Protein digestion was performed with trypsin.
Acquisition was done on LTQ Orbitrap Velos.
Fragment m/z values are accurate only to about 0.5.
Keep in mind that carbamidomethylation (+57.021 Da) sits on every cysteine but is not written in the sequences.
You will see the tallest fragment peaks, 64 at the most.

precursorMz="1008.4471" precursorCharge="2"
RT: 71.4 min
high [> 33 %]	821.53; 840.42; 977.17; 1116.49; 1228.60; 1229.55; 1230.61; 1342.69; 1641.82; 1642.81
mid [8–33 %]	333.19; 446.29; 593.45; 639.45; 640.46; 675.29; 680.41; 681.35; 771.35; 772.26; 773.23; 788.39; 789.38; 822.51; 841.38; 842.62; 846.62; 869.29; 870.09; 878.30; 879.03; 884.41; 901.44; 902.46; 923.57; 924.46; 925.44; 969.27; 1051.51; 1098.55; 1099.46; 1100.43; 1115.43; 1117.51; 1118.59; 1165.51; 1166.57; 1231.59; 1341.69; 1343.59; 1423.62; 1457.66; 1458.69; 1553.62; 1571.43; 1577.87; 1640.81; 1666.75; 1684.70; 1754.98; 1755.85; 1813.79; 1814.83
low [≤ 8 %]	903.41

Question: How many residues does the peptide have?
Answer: 17 residues in total.

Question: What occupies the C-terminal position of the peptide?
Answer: Lysine, i.e. K.

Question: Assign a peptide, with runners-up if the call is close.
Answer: TCNPSDILQM[Oxidation]CSFLEGK
Posterior probability: 99%
Could also be: -

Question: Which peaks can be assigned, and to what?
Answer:
333.19 → y3
446.29 → y4
593.45 → y5
675.29 → b6
680.41 → y6
771.35 → b7-NH3
788.39 → b7
840.42 → y7
841.38 → y7 M+1
884.41 → b8-NH3
901.44 → b8
1115.43 → y9
1228.60 → y10
1341.69 → y11
1423.62 → b12
1553.62 → b13-NH3
1640.81 → y14
1666.75 → b14-NH3
1754.98 → y15